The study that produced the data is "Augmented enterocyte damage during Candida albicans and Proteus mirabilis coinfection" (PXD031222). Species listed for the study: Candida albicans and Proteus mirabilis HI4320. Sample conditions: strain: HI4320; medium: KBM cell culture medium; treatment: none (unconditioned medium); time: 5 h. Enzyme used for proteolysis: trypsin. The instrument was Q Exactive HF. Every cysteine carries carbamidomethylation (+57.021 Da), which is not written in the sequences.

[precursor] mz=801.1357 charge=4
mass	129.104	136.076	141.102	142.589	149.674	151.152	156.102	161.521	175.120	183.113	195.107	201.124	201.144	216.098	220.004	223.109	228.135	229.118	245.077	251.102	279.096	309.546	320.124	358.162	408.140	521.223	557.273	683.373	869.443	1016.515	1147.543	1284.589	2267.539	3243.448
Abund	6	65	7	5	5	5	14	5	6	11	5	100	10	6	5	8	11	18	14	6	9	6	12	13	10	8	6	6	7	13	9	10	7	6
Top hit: DISSYYDELINLTNLYHMFGEGTHQIK
Estimated probability: 60%
Also possible: none
Observed mass: 3200.514 Da
Peaks accounted for: 201.124 = a2; 136.076 = imm. Y; 229.118 = b2; 245.077 = internal DE; 1016.515 = y9; 358.162 = internal DEL; 228.135 = internal IN; 408.140 = internal YDE; 1284.589 = y11; 1147.543 = y10; 279.096 = internal YD; 521.223 = internal YDEL; 869.443 = y8; 683.373 = y6; 216.098 = internal TN; 251.102 = internal SY